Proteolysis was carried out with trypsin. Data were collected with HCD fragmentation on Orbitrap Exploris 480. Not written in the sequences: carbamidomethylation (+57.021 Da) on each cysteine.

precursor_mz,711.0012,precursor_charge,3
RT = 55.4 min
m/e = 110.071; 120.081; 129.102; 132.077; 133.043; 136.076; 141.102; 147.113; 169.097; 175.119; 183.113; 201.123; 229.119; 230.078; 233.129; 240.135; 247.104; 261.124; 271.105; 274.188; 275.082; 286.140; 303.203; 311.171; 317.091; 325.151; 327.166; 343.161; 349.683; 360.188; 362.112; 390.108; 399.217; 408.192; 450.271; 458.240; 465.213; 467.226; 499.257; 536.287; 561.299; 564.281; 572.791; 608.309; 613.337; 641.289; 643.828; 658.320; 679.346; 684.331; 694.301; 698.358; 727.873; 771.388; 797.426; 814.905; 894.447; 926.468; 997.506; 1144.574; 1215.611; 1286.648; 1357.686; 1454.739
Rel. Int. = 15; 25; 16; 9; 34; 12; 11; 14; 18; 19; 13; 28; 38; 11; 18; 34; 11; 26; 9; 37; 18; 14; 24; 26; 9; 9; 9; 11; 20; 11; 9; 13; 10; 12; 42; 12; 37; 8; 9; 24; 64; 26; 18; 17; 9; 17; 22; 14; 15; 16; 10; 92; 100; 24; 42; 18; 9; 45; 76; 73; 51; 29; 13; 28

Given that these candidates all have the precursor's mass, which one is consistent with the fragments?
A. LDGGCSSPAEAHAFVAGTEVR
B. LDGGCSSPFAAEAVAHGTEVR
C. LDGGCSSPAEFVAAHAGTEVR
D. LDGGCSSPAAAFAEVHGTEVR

Answer: D (LDGGCSSPAAAFAEVHGTEVR).

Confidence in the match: confident
Annotated peaks: Imm-H (110.07), Imm-F (120.08), Imm-C(cam) (133.04), int(PA-CO) (141.10), int(PA) (169.10), y1 (175.12), a2 (201.12), b2 (229.12), int(DGG) (230.08), int(PAA) (240.14), y2 (274.19), int(GGC) (275.08), b3 (286.14), int(PAAA) (311.17), b4-H2O (325.15), int(SPAA) (327.17), b4 (343.16), y6 2+ (349.68), int(GGCS) (362.11), int(DGGC) (390.11), y7 2+ (399.22), int(PAAAF) (458.24), y9 2+ (499.26), y5 (561.30), y10-NH3 2+ (564.28), y10 2+ (572.79), y11 2+ (608.31), y12 2+ (643.83), y13 2+ (679.35), y6 (698.36), y14 2+ (727.87), y15 2+ (771.39), y7 (797.43), y16 2+ (814.91), y8 (926.47), y9 (997.51), y10 (1144.57), y11 (1215.61), y12 (1286.65), y13 (1357.69), y14 (1454.74)